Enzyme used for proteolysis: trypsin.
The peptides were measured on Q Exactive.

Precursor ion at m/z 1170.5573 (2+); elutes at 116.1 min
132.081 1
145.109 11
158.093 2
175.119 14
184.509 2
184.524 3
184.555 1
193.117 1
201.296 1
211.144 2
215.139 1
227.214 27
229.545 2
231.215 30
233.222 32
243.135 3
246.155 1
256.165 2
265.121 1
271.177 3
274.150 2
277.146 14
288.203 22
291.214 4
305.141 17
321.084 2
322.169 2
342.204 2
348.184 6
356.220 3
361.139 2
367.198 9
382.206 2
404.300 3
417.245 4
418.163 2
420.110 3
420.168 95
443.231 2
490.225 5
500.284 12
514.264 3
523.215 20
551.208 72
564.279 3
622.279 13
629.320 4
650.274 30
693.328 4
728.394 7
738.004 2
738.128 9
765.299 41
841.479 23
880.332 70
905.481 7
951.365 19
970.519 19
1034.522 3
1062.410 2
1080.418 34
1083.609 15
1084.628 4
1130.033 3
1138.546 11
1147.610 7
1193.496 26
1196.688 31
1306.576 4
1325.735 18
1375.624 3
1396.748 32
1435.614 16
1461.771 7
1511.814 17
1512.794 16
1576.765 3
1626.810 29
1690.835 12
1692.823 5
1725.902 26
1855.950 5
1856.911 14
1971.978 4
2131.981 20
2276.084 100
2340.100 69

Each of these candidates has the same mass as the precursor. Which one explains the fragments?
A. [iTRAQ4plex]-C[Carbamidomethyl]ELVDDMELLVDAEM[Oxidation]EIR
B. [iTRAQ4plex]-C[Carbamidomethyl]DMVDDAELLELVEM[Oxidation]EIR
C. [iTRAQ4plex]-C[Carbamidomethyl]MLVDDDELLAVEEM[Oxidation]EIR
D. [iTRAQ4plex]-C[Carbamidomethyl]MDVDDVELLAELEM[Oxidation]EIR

B, peptide [iTRAQ4plex]-C[Carbamidomethyl]DMVDDAELLELVEM[Oxidation]EIR.

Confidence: high
Fragment assignments:
- y1 +R, 175.119
- y2 +I, 288.203
- y3 +E, 417.245
- y4 +M[Oxidation], 564.279
- y5 +E, 693.328
- y7 +LV, 905.481
- y8 +E, 1034.522
- y9 +L, 1147.610
- y14, 1690.835
- b1 +[iTRAQ4plex]-C[Carbamidomethyl], 305.141
- b2 +D, 420.168
- b3 +M, 551.208
- b4 +V, 650.274
- b5 +D, 765.299
- b6 +D, 880.332
- b7 +A, 951.365
- b8 +E, 1080.418
- b9 +L, 1193.496
- b10 +L, 1306.576
- b11 +E, 1435.614
- y1-17, 158.093
- y2-17, 271.177
- y4-64, 500.284
- y6-64, 728.394
- y7-64, 841.479
- y8-64, 970.519
- y9-64, 1083.609
- y10-64, 1196.688
- y11-64, 1325.735
- y15-64, 1725.902
- b8-18, 1062.410
- a1, 277.146
- a3, 523.215
- a4, 622.279
- parent-64^2, 1138.546
- parent, 2340.100
- internal EL-28, 215.139
- internal EL, 243.135
- internal ELV, 342.204
- internal ELL, 356.220
- cleaved tag, 145.109